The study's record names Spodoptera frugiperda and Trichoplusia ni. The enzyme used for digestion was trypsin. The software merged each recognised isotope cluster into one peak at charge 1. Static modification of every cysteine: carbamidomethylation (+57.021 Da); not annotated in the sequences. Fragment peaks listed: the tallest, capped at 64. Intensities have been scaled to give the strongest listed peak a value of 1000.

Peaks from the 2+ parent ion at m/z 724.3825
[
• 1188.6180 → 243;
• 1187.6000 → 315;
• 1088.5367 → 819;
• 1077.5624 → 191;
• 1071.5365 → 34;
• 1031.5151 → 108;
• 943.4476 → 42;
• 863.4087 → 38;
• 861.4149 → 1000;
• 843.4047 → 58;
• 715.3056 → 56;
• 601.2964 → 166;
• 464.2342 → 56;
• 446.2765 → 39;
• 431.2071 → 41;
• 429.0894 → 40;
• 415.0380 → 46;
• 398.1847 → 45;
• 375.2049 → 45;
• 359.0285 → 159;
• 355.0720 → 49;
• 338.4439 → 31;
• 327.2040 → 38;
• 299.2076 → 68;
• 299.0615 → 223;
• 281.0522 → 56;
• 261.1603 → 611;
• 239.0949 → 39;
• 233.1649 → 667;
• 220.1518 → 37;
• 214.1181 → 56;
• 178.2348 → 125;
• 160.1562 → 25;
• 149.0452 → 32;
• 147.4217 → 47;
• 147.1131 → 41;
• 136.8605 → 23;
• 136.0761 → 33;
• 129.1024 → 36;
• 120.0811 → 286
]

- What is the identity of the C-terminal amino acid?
  Lysine (K)

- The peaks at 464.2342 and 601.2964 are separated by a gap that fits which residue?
  For a gap of 137.0622, the match is histidine (H), with residue mass 137.0589.

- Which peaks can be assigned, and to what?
  imm(F) 120.0811, y1-H2O 129.1024, imm(Y) 136.0761, y1 147.1131, internal-VGG 214.1181, a2 233.1649, b2 261.1603, internal-VGGL 327.2040, internal-PYH 398.1847, y7^2+ 431.2071, y4 464.2342, y5 601.2964, internal-PYHTTD 715.3056, y7-H2O 843.4047, y7 861.4149, y9 1031.5151, y10 1088.5367, y11 1187.6000

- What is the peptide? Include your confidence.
  1) LFVGGLPYHTTDK - 0.99

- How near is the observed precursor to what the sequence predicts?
  Compared with the calculated m/z (724.3826), the error amounts to -0.2 ppm.

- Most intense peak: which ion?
  It is y7 at m/z 861.4149: the last 7 residues (PYHTTDK), charge 1+.